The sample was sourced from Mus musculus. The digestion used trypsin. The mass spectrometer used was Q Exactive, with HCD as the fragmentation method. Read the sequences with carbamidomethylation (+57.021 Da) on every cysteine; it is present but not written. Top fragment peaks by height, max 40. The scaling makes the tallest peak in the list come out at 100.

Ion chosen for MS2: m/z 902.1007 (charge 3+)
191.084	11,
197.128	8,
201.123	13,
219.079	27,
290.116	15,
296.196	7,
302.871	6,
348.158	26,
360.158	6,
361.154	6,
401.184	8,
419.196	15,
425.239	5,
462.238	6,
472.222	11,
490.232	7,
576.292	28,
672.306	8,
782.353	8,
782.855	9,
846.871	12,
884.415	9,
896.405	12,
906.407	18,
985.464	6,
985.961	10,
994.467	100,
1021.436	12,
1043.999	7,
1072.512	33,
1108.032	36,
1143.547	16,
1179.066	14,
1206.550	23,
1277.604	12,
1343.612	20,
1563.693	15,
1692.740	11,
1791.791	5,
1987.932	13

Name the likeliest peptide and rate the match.
SIM[+15.9949]AAAGVPVVEGYHGKDQSDQCLR
Reliability: 99%
Close rivals: none in contention

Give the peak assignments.
y17(2+): 994.47
y20(2+): 1108.03
y19(2+): 1072.51
y4: 576.29
int. M[+15.9949]A: 219.08
b3: 348.16
y10: 1206.55
y11: 1343.61
y7: 906.41
y21(2+): 1143.55
int. M[+15.9949]AA: 290.12
b4: 419.20
y13: 1563.69
y22(2+): 1179.07
y17: 1987.93
b2: 201.12
y15(2+): 896.41
y8: 1021.44
y14(2+): 846.87
y14: 1692.74
int. M[+15.9949]A-28: 191.08
b5-18: 472.22
y17-17(2+): 985.96
y13(2+) isotope: 782.86
y11(2+): 672.31
y13(2+): 782.35
int. VP: 197.13
b4-18: 401.18
b5: 490.23
y18(2+): 1044.00
int. VPV: 296.20
int. M[+15.9949]AAA: 361.15
y17-18(2+): 985.46
a5: 462.24
int. PVVE: 425.24
y15: 1791.79

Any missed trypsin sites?
It contains 1, located after K17.

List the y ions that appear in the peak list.
y4, y7, y8, y10, y11, y13, y14, y15, y17, y18, y19, y20, y21 and y22.